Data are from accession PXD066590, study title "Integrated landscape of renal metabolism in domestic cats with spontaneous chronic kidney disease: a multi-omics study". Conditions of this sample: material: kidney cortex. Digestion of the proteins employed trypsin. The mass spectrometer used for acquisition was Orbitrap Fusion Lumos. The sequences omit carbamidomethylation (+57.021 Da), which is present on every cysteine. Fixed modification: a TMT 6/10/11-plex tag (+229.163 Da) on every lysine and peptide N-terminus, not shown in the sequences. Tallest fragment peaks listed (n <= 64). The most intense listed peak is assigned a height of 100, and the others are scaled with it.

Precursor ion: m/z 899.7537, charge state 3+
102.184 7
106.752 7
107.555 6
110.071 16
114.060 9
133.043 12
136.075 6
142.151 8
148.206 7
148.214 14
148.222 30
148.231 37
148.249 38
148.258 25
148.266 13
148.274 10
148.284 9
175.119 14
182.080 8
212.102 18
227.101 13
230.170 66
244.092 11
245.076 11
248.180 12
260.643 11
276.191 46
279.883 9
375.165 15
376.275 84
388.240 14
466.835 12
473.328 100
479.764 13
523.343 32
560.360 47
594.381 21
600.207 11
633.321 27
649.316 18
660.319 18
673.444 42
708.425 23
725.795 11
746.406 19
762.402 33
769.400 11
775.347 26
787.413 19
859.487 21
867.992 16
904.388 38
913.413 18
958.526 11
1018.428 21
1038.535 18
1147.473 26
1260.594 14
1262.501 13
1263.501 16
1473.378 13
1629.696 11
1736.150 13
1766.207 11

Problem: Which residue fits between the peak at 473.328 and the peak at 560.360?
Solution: With a residue mass of 87.032, serine (S) matches the gap of 87.032.

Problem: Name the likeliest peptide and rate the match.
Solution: WEDDENEDESSSASDVLSPK [secure, 99%]

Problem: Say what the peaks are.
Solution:
- 473.328: y2
- 376.275: y1
- 230.170: cleaved tag
- 560.360: y3
- 673.444: y4
- 904.388: b5
- 775.347: b4
- 1147.473: b7
- 1018.428: b6
- 660.319: b3
- 1263.501: b8+i
- 1262.501: b8

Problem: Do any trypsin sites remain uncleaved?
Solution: None.